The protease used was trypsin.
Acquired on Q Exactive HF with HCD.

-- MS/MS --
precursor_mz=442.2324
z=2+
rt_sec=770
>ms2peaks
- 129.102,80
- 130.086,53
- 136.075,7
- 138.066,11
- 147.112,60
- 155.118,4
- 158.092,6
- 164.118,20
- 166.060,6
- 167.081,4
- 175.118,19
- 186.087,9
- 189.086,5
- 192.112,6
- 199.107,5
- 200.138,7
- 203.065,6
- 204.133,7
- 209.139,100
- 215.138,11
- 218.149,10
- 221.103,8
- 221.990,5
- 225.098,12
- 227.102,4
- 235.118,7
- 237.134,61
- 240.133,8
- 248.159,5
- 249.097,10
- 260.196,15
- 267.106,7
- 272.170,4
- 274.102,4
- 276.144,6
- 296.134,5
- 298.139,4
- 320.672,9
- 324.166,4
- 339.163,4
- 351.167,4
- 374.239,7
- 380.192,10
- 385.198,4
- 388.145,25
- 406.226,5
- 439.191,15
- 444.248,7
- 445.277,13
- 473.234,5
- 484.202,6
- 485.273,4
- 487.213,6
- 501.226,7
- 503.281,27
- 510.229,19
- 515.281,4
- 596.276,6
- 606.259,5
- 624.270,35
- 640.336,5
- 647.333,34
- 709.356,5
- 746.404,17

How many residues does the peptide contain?
It contains 8 residues.

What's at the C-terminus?
Lysine, K.

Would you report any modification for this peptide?
Modifications to report: none.

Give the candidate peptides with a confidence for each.
HVSDANIK
Est. probability: 99%

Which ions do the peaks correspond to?
129.102,y1-H2O+
130.086,y1-NH3+
147.112,y1+
158.092,internal-AN-CO
186.087,internal-AN
203.065,internal-SD
209.139,a2+
237.134,b2+
260.196,y2+
274.102,internal-SDA
324.166,b3+
374.239,y3+
388.145,internal-SDAN
439.191,b4+
445.277,y4+
510.229,b5+
596.276,a6+
606.259,b6-H2O+
624.270,b6+
647.333,y6+
746.404,y7+

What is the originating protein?
Gamma-tubulin complex component 6 (Tubgcp6, G5E8P0), residues 1043 to 1050.